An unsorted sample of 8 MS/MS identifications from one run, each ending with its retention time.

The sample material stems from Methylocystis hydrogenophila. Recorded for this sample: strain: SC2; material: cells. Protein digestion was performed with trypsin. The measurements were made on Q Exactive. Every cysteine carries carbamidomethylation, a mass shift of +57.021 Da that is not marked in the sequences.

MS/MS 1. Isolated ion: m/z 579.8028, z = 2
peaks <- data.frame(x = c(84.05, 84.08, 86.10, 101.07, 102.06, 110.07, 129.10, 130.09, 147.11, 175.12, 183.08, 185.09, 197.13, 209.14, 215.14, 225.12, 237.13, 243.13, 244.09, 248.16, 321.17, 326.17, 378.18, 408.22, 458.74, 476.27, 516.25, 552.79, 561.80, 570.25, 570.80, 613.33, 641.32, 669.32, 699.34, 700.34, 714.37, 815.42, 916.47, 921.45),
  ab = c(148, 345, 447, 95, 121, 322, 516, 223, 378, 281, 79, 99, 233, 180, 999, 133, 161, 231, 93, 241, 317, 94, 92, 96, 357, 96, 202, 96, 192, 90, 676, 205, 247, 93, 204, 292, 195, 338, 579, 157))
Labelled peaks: a2 = 215.14, p-18^2 = 570.80, y8 = 916.47, y1-18 = 129.10, imm. L/I = 86.10, y1 = 147.11, y8^2 = 458.74, imm. K-17 = 84.08, y7 = 815.42, imm. H = 110.07, y2 = 248.16, b2 = 243.13, y1-17 = 130.09, y5 = 613.33, y6 = 714.37, imm. E-18 = 84.05, b2-18 = 225.12, a1 = 102.06, y7^2 = 408.22, y4 = 476.27, b3-18 = 326.17
Assignment: ELTTTHEVTK - 99%
Eluted at 16.2 min

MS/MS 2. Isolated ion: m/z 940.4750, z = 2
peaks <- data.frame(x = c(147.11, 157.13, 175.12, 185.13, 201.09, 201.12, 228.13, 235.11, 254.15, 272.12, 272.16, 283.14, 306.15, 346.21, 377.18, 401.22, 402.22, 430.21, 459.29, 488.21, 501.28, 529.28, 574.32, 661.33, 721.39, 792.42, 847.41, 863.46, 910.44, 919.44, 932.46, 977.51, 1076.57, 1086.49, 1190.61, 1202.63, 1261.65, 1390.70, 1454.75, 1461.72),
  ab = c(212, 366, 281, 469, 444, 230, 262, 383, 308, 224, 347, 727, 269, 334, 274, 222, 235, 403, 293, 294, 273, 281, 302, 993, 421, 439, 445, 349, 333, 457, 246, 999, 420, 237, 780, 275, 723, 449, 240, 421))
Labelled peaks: y9 = 977.51, y11 = 1190.61, y12 = 1261.65, b2 = 185.13, y13 = 1390.70, internal-AE = 201.09, y7 = 792.42, y6 = 721.39, y14 = 1461.72, y10 = 1076.57, internal-SF = 235.11, a2 = 157.13, y8 = 863.46, b3 = 272.16, y3 = 346.21, b3-18 = 254.15, y5 = 574.32, y4 = 459.29, internal-SFA = 306.15, internal-LS = 201.12, internal-AEA = 272.12, b4-18 = 401.22, y1 = 147.11
Assignment: ALSFAEANVNAAFDLAQK - 90%
Eluted at 110.3 min

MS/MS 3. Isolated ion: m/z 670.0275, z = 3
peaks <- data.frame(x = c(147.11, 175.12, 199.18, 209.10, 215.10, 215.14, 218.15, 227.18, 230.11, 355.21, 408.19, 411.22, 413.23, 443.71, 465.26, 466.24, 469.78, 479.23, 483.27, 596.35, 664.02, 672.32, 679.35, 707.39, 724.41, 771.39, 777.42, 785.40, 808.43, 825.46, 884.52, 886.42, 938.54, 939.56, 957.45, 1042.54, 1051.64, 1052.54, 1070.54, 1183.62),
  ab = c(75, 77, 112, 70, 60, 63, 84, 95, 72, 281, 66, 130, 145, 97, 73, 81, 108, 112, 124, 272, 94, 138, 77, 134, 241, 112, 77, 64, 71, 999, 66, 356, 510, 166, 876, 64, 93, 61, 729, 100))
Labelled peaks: y7 = 825.46, b9 = 957.45, b10 = 1070.54, y8 = 938.54, b8 = 886.42, y3 = 355.21, y5 = 596.35, y6 = 724.41, y7^2 = 413.23, b6 = 672.32, y6-17 = 707.39, y4 = 483.27, b7 = 771.39, internal-IL-28 = 199.18, b9^2 = 479.23, y8^2 = 469.78, b11 = 1183.62, b8^2 = 443.71, internal-IL = 227.18, p-18^3 = 664.02, y2 = 218.15, y4-17 = 466.24, y1 = 147.11, y4-18 = 465.26, internal-TQ = 230.11, y7-17 = 808.43, internal-HA = 209.10, a10 = 1042.54, internal-LT = 215.14, internal-VD = 215.10
Assignment: KGIDEEVDAILTQLQHAK - 99%
Eluted at 100.1 min

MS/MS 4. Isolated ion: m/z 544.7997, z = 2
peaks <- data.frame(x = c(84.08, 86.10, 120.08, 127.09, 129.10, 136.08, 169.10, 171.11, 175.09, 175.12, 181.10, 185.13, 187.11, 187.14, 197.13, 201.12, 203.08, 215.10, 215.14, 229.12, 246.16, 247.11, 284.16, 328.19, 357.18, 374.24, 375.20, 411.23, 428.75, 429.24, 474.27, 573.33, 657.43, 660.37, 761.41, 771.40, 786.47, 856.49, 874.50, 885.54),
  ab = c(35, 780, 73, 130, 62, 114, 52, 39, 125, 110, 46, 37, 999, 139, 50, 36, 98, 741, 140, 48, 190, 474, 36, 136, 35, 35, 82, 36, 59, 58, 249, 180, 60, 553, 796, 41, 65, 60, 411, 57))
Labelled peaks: a2 = 187.11, y7 = 761.41, imm. L/I = 86.10, b2 = 215.10, y6 = 660.37, y8 = 874.50, y4 = 474.27, y2 = 246.16, y5 = 573.33, b3 = 328.19, y1 = 175.12, y3 = 375.20, y8-18 = 856.49, y8-18^2 = 428.75, b4 = 429.24, internal-VE = 229.12, b4-18 = 411.23, internal-VE-28 = 201.12
Assignment: DVLTSVVEAR - 99%
Eluted at 65.5 min

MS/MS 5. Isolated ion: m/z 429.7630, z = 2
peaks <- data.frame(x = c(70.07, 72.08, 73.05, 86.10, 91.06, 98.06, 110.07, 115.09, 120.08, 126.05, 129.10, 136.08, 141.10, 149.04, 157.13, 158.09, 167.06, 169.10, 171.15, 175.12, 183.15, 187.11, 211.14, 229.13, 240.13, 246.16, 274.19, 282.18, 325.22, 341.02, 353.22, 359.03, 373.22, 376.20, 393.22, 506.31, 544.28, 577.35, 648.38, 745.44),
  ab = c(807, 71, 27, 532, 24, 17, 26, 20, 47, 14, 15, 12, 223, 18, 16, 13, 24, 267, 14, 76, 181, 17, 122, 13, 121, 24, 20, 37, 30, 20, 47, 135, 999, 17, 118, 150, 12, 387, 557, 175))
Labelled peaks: y7^2 = 373.22, imm. P = 70.07, y6 = 648.38, imm. L/I = 86.10, y5 = 577.35, internal-PA = 169.10, internal-PA-28 = 141.10, a2 = 183.15, y7 = 745.44, y4 = 506.31, b2 = 211.14, internal-PAA = 240.13, y3 = 393.22, y1 = 175.12, imm. F = 120.08, b4 = 353.22, b3 = 282.18, a4 = 325.22, y2 = 246.16, y3-17 = 376.20, y1-17 = 158.09, y2-17 = 229.13
Assignment: LPAALFAR - 99%
Eluted at 64.3 min

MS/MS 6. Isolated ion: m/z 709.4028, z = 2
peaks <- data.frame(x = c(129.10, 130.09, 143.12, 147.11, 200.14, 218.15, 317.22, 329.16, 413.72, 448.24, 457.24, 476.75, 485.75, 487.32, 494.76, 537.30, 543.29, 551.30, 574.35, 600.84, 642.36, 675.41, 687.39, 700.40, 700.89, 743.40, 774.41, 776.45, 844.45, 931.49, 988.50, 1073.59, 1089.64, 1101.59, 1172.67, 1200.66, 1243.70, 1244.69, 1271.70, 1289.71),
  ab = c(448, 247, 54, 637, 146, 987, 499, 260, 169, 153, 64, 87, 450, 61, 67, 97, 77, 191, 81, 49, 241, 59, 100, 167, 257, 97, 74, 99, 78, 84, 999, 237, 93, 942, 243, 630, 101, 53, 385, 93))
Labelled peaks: b10 = 988.50, y2 = 218.15, b11 = 1101.59, y1 = 147.11, b12 = 1200.66, y3 = 317.22, b10-18^2 = 485.75, y1-18 = 129.10, b13 = 1271.70, b3 = 329.16, p-17^2 = 700.89, y1-17 = 130.09, a12 = 1172.67, b6 = 642.36, a11 = 1073.59, b11^2 = 551.30, b8-18^2 = 413.72, p-18^2 = 700.40, y2-18 = 200.14, a13 = 1243.70, y8 = 776.45, b7 = 743.40, y11 = 1089.64, b9 = 931.49, y6 = 574.35, b8 = 844.45, b5 = 543.29, b10^2 = 494.76, b9-18^2 = 457.24, y5 = 487.32, y7 = 675.41, b12^2 = 600.84
Assignment: RGDTLVTTSGIVAK - 99%
Eluted at 43.2 min

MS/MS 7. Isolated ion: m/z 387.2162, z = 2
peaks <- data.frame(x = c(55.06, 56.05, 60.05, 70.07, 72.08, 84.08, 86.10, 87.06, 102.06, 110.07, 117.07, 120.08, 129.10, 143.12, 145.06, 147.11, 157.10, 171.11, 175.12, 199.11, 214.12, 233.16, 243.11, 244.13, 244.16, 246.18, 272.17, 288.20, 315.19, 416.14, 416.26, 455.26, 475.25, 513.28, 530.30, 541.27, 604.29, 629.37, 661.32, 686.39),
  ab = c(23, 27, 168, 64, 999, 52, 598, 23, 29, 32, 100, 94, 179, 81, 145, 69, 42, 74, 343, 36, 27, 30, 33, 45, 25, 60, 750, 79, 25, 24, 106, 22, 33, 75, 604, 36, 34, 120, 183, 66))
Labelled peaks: imm. V = 72.08, y4 = 530.30, imm. L/I = 86.10, y1 = 175.12, internal-GV-28 = 129.10, a1 = 60.05, b2 = 145.06, y5 = 629.37, y3 = 416.26, a2 = 117.07, y2 = 288.20, y4-17 = 513.28, y6 = 686.39, b3 = 244.13, internal-GV = 157.10, internal-NQ = 243.11, internal-VN = 214.12, y5^2 = 315.19, imm. N = 87.06, internal-VNQI = 455.26
Assignment: SGVNQIR - 99%
Eluted at 15.9 min

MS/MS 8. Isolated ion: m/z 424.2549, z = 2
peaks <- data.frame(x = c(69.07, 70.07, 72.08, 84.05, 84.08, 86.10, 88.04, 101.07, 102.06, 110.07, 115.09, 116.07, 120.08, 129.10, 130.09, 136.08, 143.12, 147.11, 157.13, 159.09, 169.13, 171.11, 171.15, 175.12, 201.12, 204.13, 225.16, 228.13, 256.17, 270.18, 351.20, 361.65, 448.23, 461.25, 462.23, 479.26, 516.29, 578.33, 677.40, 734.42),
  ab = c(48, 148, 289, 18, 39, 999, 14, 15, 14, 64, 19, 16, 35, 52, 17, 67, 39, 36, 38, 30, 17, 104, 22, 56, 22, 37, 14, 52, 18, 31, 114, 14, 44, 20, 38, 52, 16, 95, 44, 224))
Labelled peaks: imm. L/I = 86.10, imm. V = 72.08, y7 = 734.42, y3 = 351.20, b2 = 171.11, y5 = 578.33, y4 = 479.26, internal-VQ = 228.13, y1-18 = 129.10, y6 = 677.40, a2 = 143.12, imm. K-17 = 84.08, y4-17 = 462.23, y2 = 204.13, y1 = 147.11, imm. F = 120.08, b3 = 270.18, y4-18 = 461.25, internal-GVV = 256.17, imm. Q-17 = 84.05, y1-17 = 130.09, imm. Q = 101.07
Assignment: IGVVQFGK - 99%
Eluted at 51.1 min